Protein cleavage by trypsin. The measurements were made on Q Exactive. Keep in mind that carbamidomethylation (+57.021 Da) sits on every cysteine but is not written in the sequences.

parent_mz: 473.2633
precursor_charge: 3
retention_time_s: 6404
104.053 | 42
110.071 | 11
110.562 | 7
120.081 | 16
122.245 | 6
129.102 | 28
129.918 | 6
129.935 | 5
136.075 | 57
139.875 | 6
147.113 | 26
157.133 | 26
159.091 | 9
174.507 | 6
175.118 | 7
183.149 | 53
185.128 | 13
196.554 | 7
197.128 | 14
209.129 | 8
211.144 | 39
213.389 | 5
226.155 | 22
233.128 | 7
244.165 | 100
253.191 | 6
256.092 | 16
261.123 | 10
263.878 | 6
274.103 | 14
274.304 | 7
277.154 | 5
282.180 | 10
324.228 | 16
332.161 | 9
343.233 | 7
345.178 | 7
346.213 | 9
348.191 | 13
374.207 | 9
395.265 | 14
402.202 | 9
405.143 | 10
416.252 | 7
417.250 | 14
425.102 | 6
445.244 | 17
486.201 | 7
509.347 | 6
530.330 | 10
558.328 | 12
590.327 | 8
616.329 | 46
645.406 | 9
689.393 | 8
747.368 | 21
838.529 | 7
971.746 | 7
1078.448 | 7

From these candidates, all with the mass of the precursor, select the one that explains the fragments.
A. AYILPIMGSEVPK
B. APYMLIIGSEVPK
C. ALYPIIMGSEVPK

Answer C: ALYPIIMGSEVPK.

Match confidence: 99%
Peak assignments:
y2	244.165
immonium Y	136.075
int. PI-CO	183.149
y6	616.329
immonium M	104.053
int. PI	211.144
y1-H2O	129.102
a2	157.133
y1	147.113
y2-H2O	226.155
y7	747.368
b4	445.244
int. PII	324.228
int. GSE-H2O	256.092
a4	417.250
int. VP	197.128
int. GSE	274.103
b3	348.191
b2	185.128
b5	558.328
int. MGSE	405.143
a5	530.330
int. YP	261.123
int. LYP	374.207
int. YP-CO	233.128
y3	343.233
int. LY	277.154